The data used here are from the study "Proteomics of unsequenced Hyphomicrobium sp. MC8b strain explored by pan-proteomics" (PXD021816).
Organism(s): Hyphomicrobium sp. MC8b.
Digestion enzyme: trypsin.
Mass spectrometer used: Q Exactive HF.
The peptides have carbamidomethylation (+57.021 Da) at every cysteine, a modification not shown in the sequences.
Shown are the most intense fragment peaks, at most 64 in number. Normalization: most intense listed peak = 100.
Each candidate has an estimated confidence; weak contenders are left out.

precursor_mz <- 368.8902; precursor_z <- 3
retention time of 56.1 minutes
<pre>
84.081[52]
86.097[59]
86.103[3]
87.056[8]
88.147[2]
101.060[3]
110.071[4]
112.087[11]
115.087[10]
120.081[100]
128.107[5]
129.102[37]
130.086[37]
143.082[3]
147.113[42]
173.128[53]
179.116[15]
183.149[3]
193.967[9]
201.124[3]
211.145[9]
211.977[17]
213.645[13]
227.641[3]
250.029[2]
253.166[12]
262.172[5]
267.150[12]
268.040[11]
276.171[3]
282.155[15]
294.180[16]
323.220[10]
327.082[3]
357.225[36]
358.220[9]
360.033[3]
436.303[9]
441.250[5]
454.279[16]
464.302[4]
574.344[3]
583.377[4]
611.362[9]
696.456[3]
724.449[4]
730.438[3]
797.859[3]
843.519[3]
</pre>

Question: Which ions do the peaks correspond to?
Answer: y(1) +K = 147.113 | y(2) +F = 294.180 | y(3) +F = 441.250 | b(2) +SI = 201.124 | b(3) +R = 357.225 | b(3)²⁺ = 179.116 | b(4) +P = 454.279 | b(4)²⁺ = 227.641 | b(5)²⁺ +P = 276.171 | y(1)-H2O = 129.102 | y(1)-NH3 = 130.086 | a(2) = 173.128 | int PL-CO = 183.149 | int PL = 211.145 | Imm-K-NH3 = 84.081 | Imm-L/I = 86.097 | Imm-R-NH3 = 112.087 | Imm-F = 120.081

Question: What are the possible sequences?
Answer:
1) SIRPPLFFK: very high, 99%

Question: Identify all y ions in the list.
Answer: y1, y2 and y3.